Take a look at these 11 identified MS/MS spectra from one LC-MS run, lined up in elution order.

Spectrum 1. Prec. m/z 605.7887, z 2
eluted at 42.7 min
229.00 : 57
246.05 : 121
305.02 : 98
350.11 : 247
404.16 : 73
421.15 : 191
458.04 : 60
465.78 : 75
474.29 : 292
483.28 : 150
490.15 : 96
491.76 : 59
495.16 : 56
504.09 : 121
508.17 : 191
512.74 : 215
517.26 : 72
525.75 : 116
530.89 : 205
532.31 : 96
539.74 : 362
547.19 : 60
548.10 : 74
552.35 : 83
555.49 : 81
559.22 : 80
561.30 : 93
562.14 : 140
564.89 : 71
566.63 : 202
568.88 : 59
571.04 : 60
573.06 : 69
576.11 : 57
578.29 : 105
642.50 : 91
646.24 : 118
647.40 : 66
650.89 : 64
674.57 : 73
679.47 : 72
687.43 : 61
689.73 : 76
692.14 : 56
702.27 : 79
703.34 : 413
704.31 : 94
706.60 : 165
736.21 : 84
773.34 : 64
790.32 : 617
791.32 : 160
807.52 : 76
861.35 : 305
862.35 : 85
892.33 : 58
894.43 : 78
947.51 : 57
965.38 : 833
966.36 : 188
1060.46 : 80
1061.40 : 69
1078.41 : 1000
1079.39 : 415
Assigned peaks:
- y2-NH3, 229.00
- y2, 246.05
- b3, 350.11
- y4, 404.16
- b4, 421.15
- b10^2, 483.28
- b5-H2O, 490.15
- b5, 508.17
- y10^2, 512.74
- y5, 532.31
- b11^2, 539.74
- b6-H2O, 547.19
- y6, 646.24
- y6 13C, 647.40
- y7, 703.34
- y7 13C, 704.31
- y8-NH3, 773.34
- y8, 790.32
- y8 13C, 791.32
- y9, 861.35
- y9 13C, 862.35
- b9, 894.43
- b10, 965.38
- b10 13C, 966.36
- b11-H2O, 1060.46
- b11, 1078.41
- b11 13C, 1079.39
Call: DAYASGNKSAIN
Est. probability: 99%

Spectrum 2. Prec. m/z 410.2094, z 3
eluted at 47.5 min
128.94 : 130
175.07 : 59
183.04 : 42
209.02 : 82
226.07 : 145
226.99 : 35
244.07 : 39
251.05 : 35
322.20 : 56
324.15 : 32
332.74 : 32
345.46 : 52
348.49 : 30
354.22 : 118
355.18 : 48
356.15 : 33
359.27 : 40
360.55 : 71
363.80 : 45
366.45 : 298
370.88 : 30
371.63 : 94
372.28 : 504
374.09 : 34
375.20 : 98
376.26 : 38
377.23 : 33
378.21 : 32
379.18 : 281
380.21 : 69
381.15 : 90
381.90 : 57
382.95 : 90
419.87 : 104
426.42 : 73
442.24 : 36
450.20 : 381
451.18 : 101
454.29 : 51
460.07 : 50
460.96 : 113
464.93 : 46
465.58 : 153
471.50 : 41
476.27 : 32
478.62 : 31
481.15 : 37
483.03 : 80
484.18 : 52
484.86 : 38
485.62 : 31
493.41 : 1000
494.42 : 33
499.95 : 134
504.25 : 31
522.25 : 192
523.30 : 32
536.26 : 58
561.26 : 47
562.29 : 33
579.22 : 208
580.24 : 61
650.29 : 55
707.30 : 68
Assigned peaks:
- y1, 175.07
- b2-H2O, 226.07
- b2, 244.07
- y2, 322.20
- y6^2, 354.22
- y9^3, 372.28
- b3-NH3, 374.09
- y3, 379.18
- y3 13C, 380.21
- b6-H2O^2, 381.15
- y7^2, 419.87
- y4, 450.20
- y4 13C, 451.18
- y8^2, 493.41
- b4, 522.25
- b4 13C, 523.30
- y5, 579.22
- y5 13C, 580.24
- b5, 650.29
- y6, 707.30
Call: DKFMKEAGFR
Est. probability: 99%

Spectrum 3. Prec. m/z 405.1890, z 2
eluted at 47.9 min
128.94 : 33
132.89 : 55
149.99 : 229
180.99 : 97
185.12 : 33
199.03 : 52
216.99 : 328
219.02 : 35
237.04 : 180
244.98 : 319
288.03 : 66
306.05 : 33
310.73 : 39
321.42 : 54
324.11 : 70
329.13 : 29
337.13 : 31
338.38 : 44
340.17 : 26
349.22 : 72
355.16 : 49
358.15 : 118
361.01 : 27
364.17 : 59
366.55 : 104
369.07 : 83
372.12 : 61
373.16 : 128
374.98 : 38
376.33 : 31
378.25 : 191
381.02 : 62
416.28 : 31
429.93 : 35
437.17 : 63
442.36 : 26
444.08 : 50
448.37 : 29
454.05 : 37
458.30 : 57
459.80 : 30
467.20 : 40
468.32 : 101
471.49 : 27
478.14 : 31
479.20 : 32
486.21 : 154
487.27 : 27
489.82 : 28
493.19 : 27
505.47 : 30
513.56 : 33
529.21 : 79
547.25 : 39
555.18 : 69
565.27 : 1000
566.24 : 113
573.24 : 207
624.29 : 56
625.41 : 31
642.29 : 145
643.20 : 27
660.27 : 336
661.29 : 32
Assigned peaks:
- y1, 149.99
- a2, 216.99
- y2-H2O, 219.02
- y2, 237.04
- b2, 244.98
- y3-H2O, 306.05
- y3, 324.11
- b3-H2O, 355.16
- b3, 373.16
- y4, 437.17
- b4, 486.21
- b4 13C, 487.27
- y5-H2O, 547.25
- y5, 565.27
- y5 13C, 566.24
- b5, 573.24
- b6-H2O, 642.29
- b6, 660.27
- b6 13C, 661.29
Call: DEKLSSM
Est. probability: 99%

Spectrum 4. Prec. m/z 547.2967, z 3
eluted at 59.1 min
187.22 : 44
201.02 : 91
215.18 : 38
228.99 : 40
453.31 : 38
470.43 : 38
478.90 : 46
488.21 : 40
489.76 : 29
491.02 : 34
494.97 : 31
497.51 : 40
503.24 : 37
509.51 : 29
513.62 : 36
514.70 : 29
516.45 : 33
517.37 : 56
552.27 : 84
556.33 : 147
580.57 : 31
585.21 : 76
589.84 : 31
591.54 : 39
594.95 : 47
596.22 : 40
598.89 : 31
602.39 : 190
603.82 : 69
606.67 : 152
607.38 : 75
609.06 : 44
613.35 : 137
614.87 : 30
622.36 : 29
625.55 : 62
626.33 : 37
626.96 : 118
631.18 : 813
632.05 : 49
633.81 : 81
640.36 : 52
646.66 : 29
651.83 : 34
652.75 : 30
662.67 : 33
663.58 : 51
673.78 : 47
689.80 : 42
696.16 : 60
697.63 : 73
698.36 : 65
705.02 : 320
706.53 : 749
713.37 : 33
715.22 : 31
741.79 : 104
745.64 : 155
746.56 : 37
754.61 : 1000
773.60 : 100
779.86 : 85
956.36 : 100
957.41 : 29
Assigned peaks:
- a2, 201.02
- b2, 228.99
- b8^2, 478.90
- y5, 556.33
- y10^2, 598.89
- b12^2, 705.02
- y12^2, 706.53
- b6, 713.37
- b13-H2O^2, 745.64
- b13^2, 754.61
- b8, 956.36
- b8 13C, 957.41
Call: DLSQRINEKPQVVN
Est. probability: 99%

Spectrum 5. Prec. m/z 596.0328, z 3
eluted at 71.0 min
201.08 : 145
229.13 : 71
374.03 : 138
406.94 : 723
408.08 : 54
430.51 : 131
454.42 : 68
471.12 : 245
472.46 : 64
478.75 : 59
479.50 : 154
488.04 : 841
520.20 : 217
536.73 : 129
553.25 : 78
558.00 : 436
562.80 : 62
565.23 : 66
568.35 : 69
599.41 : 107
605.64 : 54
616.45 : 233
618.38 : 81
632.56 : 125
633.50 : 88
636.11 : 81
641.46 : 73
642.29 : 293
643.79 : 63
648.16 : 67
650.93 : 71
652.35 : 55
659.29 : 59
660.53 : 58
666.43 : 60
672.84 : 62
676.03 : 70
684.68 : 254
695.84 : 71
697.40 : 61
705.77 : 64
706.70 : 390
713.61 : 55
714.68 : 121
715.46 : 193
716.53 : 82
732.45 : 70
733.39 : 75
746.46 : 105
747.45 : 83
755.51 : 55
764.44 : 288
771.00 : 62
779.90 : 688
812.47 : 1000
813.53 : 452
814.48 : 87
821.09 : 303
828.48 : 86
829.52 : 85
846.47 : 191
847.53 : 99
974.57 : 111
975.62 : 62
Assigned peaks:
- a2, 201.08
- b2, 229.13
- y7^2, 406.94
- y8^2 or y12^3, 471.12
- b8^2, 488.04
- y13^3, 520.20
- b9^2, 536.73
- y14^3, 558.00
- y5-NH3, 599.41
- y5, 616.45
- b12^2, 714.68
- y6, 715.46
- y6 13C, 716.53
- b6, 733.39
- b13^2, 764.44
- y13^2, 779.90
- y7, 812.47
- y7 13C, 813.53
- b7-H2O, 828.48
- b7, 846.47
- b7 13C, 847.53
- b8, 974.57
- b8 13C, 975.62
Call: DLFKKTLKPVEQVLK
Est. probability: 99%

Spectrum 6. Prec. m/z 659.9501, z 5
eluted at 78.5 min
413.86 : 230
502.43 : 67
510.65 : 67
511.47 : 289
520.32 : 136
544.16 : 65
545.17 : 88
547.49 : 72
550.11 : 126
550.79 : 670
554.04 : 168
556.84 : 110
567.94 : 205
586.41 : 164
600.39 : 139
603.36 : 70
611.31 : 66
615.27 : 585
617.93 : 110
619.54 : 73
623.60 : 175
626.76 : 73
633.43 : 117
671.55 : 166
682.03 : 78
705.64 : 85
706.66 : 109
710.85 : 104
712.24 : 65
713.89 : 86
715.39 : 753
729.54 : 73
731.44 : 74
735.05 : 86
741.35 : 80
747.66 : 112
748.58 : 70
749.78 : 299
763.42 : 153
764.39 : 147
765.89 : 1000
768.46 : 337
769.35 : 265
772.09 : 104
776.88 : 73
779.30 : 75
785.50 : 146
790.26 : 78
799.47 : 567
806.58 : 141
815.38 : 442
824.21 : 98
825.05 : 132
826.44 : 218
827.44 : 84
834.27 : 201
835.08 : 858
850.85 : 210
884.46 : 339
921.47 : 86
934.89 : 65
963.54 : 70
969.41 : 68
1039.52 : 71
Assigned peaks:
- y8^2, 413.86
- b15^3, 556.84
- b5 or y11^2, 586.41
- y6, 600.39
- b17^3, 623.60
- y13^2, 671.55
- y7, 729.54
- y15^2, 765.89
- y16^2, 815.38
- y8, 826.44
- y8 13C, 827.44
- y9, 963.54
Call: DKEGRKYIDFTSGVAVTSLGHAHPEVARLAA
Est. probability: 99%

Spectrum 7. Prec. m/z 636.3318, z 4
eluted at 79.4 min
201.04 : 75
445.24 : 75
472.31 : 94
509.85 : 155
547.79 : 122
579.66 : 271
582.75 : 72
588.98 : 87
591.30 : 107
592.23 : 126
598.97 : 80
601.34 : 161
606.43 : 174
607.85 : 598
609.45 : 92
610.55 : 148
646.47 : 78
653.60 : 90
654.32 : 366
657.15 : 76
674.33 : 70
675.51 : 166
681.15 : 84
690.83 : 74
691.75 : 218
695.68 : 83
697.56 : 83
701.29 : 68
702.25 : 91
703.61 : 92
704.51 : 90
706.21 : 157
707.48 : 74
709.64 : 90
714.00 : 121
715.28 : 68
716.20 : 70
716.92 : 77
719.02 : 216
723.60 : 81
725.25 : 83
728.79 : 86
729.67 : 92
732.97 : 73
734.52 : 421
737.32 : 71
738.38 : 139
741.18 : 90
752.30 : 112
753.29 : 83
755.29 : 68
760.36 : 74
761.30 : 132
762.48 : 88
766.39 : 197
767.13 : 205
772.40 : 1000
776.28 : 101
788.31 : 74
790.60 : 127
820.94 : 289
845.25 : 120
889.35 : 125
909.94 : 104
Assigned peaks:
- a2, 201.04
- y4, 472.31
- y5, 601.34
- b5-H2O, 609.45
- y10^2, 654.32
- y17^3, 734.52
- b12^2, 761.30
- y18^3, 772.40
Call: DLNKRFEGFEKRYEEELAIR
Est. probability: 90%

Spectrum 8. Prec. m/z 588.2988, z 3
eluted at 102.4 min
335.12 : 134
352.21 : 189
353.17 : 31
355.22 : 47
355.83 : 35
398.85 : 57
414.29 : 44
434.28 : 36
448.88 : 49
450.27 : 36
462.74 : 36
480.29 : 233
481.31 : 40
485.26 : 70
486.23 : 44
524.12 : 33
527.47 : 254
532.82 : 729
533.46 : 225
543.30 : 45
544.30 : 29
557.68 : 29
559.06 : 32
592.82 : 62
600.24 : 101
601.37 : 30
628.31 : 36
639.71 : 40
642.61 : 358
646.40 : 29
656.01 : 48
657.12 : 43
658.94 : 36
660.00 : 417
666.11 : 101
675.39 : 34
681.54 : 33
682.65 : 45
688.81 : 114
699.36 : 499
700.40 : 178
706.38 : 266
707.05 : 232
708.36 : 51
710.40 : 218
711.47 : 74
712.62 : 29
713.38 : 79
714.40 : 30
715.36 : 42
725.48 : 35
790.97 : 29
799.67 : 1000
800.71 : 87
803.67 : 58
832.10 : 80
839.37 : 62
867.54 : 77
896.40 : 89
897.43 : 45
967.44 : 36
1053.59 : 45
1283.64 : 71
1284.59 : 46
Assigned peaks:
- y2-NH3, 335.12
- y2, 352.21
- y2 13C, 353.17
- b8^2, 398.85
- b9^2, 434.28
- b10^2, 462.74
- y3, 480.29
- y3 13C, 481.31
- b5, 485.26
- b11^2, 527.47
- y9^2, 532.82
- b12^2, 592.82
- b6, 600.24
- b6 13C, 601.37
- b13^2, 642.61
- b7, 699.36
- b7 13C, 700.40
- b14^2, 706.38
- y5, 710.40
- y5 13C, 711.47
- b15^2, 799.67
- y6, 839.37
- b9, 867.54
- y7, 896.40
- y7 13C, 897.43
- y8, 967.44
- b11, 1053.59
- b13, 1283.64
- b13 13C, 1284.59
Call: DKAAVDVPAGEMVKWF
Est. probability: 99%

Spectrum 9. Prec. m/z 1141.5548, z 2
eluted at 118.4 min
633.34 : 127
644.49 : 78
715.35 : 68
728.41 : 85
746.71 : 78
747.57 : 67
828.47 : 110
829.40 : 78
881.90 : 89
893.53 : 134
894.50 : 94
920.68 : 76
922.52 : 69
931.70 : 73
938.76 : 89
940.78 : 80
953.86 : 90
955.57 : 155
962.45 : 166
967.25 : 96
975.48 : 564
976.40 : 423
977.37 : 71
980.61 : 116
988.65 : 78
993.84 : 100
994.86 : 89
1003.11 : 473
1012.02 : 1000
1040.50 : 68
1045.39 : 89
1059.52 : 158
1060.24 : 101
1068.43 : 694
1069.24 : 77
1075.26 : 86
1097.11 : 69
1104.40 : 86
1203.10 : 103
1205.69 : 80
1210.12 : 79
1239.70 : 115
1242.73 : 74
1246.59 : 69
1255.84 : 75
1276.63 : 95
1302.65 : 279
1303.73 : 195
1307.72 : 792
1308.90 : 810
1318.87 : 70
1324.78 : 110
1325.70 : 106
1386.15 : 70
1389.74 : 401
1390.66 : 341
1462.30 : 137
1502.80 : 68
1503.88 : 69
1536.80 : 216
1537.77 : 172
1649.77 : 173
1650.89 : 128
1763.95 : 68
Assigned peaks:
- b6, 633.34
- b7-H2O, 728.41
- y17^2, 881.90
- b8, 893.53
- b8 13C, 894.50
- y18-H2O^2, 922.52
- b9-H2O, 962.45
- y10, 975.48
- y10 13C, 976.40
- b9, 980.61
- y21-H2O^2, 1075.26
- y13, 1302.65
- y13 13C, 1303.73
- b12, 1307.72
- b12 13C, 1308.90
- y14, 1389.74
- y14 13C, 1390.66
- y15, 1536.80
- y15 13C, 1537.77
- y16, 1649.77
- y16 13C, 1650.89
Call: DTGFVILFSGNRPGDSSEAALE
Est. probability: 90%

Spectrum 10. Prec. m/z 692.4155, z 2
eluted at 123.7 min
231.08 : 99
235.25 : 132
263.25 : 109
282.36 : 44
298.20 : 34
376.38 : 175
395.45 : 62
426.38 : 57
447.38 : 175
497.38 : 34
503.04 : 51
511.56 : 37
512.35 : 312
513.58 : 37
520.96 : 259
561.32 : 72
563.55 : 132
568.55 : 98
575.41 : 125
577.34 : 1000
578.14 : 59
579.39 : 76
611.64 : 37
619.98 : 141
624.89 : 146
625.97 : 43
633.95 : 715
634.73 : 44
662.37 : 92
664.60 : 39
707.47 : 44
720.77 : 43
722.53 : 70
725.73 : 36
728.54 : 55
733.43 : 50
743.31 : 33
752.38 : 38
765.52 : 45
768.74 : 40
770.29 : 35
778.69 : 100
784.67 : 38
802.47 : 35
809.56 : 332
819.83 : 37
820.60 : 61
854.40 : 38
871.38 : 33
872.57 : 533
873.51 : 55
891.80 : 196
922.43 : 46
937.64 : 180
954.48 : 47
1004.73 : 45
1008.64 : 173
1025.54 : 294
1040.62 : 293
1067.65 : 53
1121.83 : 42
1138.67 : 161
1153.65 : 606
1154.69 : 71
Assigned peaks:
- y2, 231.08
- a2, 235.25
- b2, 263.25
- b3, 376.38
- b4, 447.38
- y5, 512.35
- b10^2, 520.96
- b5, 575.41
- b11^2, 577.34
- b12^2, 633.95
- b6, 662.37
- y7, 722.53
- y8, 809.56
- b8, 872.57
- b8 13C, 873.51
- y9, 937.64
- y10, 1008.64
- b10, 1040.62
- y11, 1121.83
- b11, 1153.65
- b11 13C, 1154.69
Call: DFLAKSPLPAILV
Est. probability: 99%

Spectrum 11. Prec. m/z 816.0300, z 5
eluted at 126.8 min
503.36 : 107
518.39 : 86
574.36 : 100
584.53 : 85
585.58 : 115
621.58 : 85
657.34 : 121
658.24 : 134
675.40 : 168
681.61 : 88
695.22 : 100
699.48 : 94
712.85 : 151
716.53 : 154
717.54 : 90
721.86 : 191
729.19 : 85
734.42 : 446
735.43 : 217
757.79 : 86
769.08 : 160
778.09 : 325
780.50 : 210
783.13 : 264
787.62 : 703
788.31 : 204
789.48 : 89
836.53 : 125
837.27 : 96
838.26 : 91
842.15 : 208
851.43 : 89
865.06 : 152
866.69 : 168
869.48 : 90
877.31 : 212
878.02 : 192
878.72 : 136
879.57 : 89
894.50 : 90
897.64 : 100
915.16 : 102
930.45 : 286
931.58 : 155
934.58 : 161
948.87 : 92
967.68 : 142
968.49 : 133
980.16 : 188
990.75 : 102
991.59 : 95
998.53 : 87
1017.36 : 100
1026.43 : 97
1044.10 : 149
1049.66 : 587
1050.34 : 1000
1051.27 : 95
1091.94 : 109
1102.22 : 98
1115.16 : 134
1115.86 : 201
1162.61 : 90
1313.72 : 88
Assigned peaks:
- y4, 503.36
- y5, 574.36
- y6-H2O or y11^2, 657.34
- y6, 675.40
- b6, 734.42
- b6 13C, 735.43
- y13^2, 778.09
- b8, 930.45
- b8 13C, 931.58
- y8, 967.68
- y19^2 or b29^3, 1091.94
- y11, 1313.72
Call: DTFEKIPVPLNNLEKGVSDLLAKIQTNMYETAKAER
Est. probability: 90%

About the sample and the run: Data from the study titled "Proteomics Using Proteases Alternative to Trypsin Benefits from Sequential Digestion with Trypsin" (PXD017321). The sample is from Schizosaccharomyces pombe OY26. The study compares proteases alternative to trypsin (elastase, AspN, GluC, chymotrypsin, proteinase K), alone or in sequential digestion with trypsin, for protein identification and sequence coverage in fission yeast whole cell lysates. The runs deposited here are replicate digests of one lysate with AspN or GluC. Cleavage enzyme: Asp-N. Acquired on LTQ Orbitrap Elite with CID. Fragment m/z values are accurate only to about 0.5.